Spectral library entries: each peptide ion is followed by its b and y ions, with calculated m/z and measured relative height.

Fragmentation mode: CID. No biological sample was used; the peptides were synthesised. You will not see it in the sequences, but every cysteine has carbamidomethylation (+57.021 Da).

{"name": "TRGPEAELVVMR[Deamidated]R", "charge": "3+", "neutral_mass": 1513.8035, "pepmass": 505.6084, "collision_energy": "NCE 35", "ms2": [[175.119, 3, "y1"], [281.660, 8, "y4^2+"], [315.178, 6, "b3"], [331.194, 10, "y5^2+"], [332.204, 11, "y2"], [371.180, 6, "b7^2+"], [387.736, 6, "y6^2+"], [427.722, 47, "b8^2+"], [452.258, 1, "y7^2+"], [463.245, 51, "y3"], [477.256, 100, "b9^2+"], [487.776, 4, "y8^2+"], [526.790, 46, "b10^2+"], [541.273, 1, "b5"], [562.313, 62, "y4"], [592.311, 21, "b11^2+"], [612.310, 2, "b6"], [661.381, 21, "y5"], [670.853, 13, "b12^2+"], [707.385, 16, "y12^2+"], [741.353, 9, "b7"], [774.465, 3, "y6"], [854.437, 14, "b8"], [953.505, 11, "b9"], [1052.573, 2, "b10"]]}

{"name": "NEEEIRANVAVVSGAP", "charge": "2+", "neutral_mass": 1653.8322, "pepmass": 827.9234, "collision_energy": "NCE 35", "ms2": [[331.161, 1, "y4"], [430.230, 2, "y5"], [563.778, 1, "b10^2+"], [600.335, 2, "y7"], [613.312, 4, "b11^2+"], [662.846, 8, "b12^2+"], [706.381, 3, "y14^2+"], [734.873, 11, "b14^2+"], [770.902, 100, "y15^2+"], [813.446, 1, "y9"], [1055.512, 4, "b9"], [1126.549, 2, "b10"], [1153.669, 2, "y12"], [1225.617, 9, "b11"], [1324.686, 6, "b12"]]}

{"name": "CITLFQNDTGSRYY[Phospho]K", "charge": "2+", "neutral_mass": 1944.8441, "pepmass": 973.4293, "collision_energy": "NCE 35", "ms2": [[375.170, 22, "b3"], [390.142, 19, "y2"], [477.708, 4, "y7^2+"], [488.254, 17, "b4"], [535.221, 8, "y8^2+"], [553.206, 20, "y3"], [592.243, 1, "y9^2+"], [635.322, 12, "b5"], [656.272, 4, "y10^2+"], [697.330, 6, "b12^2+"], [709.307, 14, "y4"], [729.806, 25, "y11^2+"], [763.381, 8, "b6"], [778.862, 10, "b13^2+"], [786.348, 46, "y12^2+"], [796.339, 11, "y5"], [836.872, 100, "y13^2+"], [853.360, 26, "y6"], [877.424, 11, "b7"], [893.414, 39, "y14^2+"], [900.377, 42, "b14^2+"], [954.408, 98, "y7"], [992.451, 18, "b8"], [1069.435, 18, "y8"], [1093.498, 6, "b9"], [1150.520, 5, "b10"], [1183.478, 32, "y9"], [1237.552, 3, "b11"], [1311.536, 3, "y10"], [1393.653, 15, "b12"], [1458.605, 32, "y11"], [1556.716, 11, "b13"], [1571.689, 6, "y12"], [1672.737, 12, "y13"], [1799.746, 2, "b14"]]}

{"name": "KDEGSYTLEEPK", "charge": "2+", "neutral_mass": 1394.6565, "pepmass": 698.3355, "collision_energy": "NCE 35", "ms2": [[244.129, 35, "b2"], [373.172, 11, "b3"], [430.193, 1, "b4"], [502.251, 8, "y4"], [517.225, 2, "b5"], [615.335, 8, "y5"], [634.288, 5, "y11^2+"], [680.289, 23, "b6"], [716.383, 13, "y6"], [781.336, 4, "b7"], [879.446, 13, "y7"], [894.420, 7, "b8"], [966.478, 9, "y8"], [1023.463, 50, "b9"], [1152.505, 100, "b10"], [1249.558, 3, "b11"], [1267.569, 58, "y11"]]}

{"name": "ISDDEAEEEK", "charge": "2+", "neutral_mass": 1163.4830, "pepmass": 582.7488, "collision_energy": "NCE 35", "ms2": [[201.123, 26, "b2"], [276.155, 14, "y2"], [303.142, 3, "y5^2+"], [316.150, 9, "b3"], [367.664, 4, "y6^2+"], [405.198, 14, "y3"], [425.177, 2, "y7^2+"], [431.177, 19, "b4"], [482.691, 10, "y8^2+"], [526.207, 17, "y9^2+"], [534.241, 30, "y4"], [560.220, 30, "b5"], [605.278, 44, "y5"], [631.257, 10, "b6"], [734.320, 25, "y6"], [760.300, 12, "b7"], [849.347, 18, "y7"], [889.342, 11, "b8"], [964.374, 100, "y8"], [1018.385, 22, "b9"], [1051.406, 63, "y9"]]}

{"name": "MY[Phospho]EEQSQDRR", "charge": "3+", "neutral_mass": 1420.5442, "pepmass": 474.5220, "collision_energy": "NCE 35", "ms2": [[166.114, 27, "y2^2+"], [175.119, 8, "y1"], [287.656, 2, "y4^2+"], [331.220, 17, "y2"], [375.077, 15, "b2"], [395.202, 15, "y6^2+"], [446.247, 10, "y3"], [459.723, 49, "y7^2+"], [504.120, 8, "b3"], [524.244, 71, "y8^2+"], [574.306, 2, "y4"], [624.224, 4, "b9^2+"], [633.163, 12, "b4"], [645.759, 100, "y9^2+"], [661.338, 5, "y5"], [761.221, 2, "b5"], [1091.339, 6, "b8"]]}

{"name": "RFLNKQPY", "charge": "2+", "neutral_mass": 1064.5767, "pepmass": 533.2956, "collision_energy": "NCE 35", "ms2": [[182.081, 5, "y1"], [279.134, 78, "y2"], [394.232, 4, "b6^2+"], [407.193, 2, "y3"], [417.261, 3, "b3"], [442.759, 9, "b7^2+"], [659.399, 31, "b5"], [787.457, 100, "b6"]]}

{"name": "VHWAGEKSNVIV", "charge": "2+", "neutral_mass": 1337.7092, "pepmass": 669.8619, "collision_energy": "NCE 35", "ms2": [[231.170, 3, "y2"], [237.135, 10, "b2"], [423.214, 11, "b3"], [494.251, 6, "b4"], [505.246, 2, "b9^2+"], [551.273, 2, "b5"], [554.780, 41, "b10^2+"], [611.322, 100, "b11^2+"], [620.328, 11, "y11^2+"], [659.409, 1, "y6"], [680.315, 11, "b6"], [788.451, 1, "y7"], [808.410, 2, "b7"], [845.473, 8, "y8"], [895.442, 1, "b8"], [916.510, 9, "y9"], [1009.485, 2, "b9"], [1102.589, 21, "y10"], [1108.553, 11, "b10"]]}

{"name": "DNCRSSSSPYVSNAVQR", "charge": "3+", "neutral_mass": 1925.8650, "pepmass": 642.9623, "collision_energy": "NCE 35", "ms2": [[201.627, 1, "y3^2+"], [303.178, 3, "y2"], [337.683, 1, "y6^2+"], [387.217, 3, "y7^2+"], [390.108, 1, "b3"], [402.246, 6, "y3"], [447.672, 2, "b8^2+"], [468.749, 2, "y8^2+"], [473.283, 10, "y4"], [496.199, 4, "b9^2+"], [517.275, 22, "y9^2+"], [546.209, 3, "b4"], [560.791, 8, "y10^2+"], [577.730, 36, "b10^2+"], [587.326, 13, "y5"], [604.307, 42, "y11^2+"], [627.264, 34, "b11^2+"], [633.241, 100, "b5"], [670.780, 5, "b12^2+"], [674.358, 19, "y6"], [691.339, 2, "y13^2+"], [720.273, 4, "b6"], [727.802, 4, "b13^2+"], [763.320, 13, "b14^2+"], [769.390, 3, "y14^2+"], [773.426, 8, "y7"], [807.305, 4, "b7"], [812.855, 4, "b15^2+"], [849.405, 3, "y15^2+"], [876.884, 11, "b16^2+"], [894.337, 10, "b8"], [906.426, 2, "y16^2+"], [936.490, 3, "y8"], [1033.542, 3, "y9"], [1154.453, 2, "b10"]]}

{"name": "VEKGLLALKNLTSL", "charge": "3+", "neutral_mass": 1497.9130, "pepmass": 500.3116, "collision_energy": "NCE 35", "ms2": [[219.134, 26, "y2"], [229.118, 2, "b2"], [320.182, 12, "y3"], [356.224, 5, "b7^2+"], [357.213, 1, "b3"], [394.747, 7, "y7^2+"], [412.766, 13, "b8^2+"], [414.235, 2, "b4"], [430.266, 4, "y8^2+"], [433.266, 1, "y4"], [476.813, 9, "b9^2+"], [486.808, 3, "y9^2+"], [527.319, 3, "b5"], [533.835, 2, "b10^2+"], [547.309, 4, "y5"], [590.377, 30, "b11^2+"], [635.908, 4, "y12^2+"], [640.403, 100, "b6"], [675.404, 69, "y6"], [684.417, 80, "b13^2+"], [700.430, 3, "y13^2+"], [711.440, 8, "b7"], [788.488, 6, "y7"], [824.524, 8, "b8"], [859.525, 2, "y8"]]}

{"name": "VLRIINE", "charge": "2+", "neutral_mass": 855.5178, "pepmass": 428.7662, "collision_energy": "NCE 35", "ms2": [[148.060, 20, "y1"], [213.160, 11, "b2"], [262.103, 63, "y2"], [355.240, 28, "b6^2+"], [369.261, 13, "b3"], [375.187, 8, "y3"], [482.345, 11, "b4"], [488.271, 7, "y4"], [595.429, 100, "b5"], [644.373, 39, "y5"], [709.472, 52, "b6"], [757.457, 4, "y6"]]}